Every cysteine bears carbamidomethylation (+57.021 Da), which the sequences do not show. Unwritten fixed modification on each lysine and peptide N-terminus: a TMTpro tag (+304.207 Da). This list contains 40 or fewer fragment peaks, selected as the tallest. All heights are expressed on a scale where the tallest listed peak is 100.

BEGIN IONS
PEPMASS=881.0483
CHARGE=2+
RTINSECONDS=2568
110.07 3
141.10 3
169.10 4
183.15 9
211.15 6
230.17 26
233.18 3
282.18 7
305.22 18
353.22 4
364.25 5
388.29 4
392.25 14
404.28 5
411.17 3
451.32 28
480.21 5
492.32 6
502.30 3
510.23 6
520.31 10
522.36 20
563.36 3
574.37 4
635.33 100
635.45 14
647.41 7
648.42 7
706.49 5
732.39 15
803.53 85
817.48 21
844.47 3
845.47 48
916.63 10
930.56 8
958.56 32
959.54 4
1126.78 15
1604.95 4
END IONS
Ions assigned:
451.32,y1+
522.36,y2+
635.45,y3+
706.49,y4+
803.53,y5+
916.63,y6+
392.25,b1+
520.31,b2+
635.33,b3+
732.39,b4+
845.47,b5+
958.56,b6+
502.30,b2-H2O+
364.25,a1+
492.32,a2+
817.48,a5+
930.56,a6+
141.10,int(PA-CO)
169.10,int(PA)
183.15,int(PI-CO)
211.15,int(PI)
282.18,int(IPA)
353.22,int(PALA)
305.22,tag ion
Best candidate: SQDPIIPALAK [firm]
PTMs: only the fixed ones; Chemical formula: C68[13C]14H139N15[15N]4O22; Theoretical neutral mass: 1760.0693 Da; Matched intensity: 82%; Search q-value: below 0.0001; Neutral mass: 1760.082 Da; Residues whose order the peaks leave open: none

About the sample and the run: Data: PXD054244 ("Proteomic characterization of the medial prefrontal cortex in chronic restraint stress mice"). Sample origin: Mus musculus. The sample: material: medial prefrontal cortex. The peptides result from digestion with trypsin. Instrument used: Orbitrap Fusion Lumos.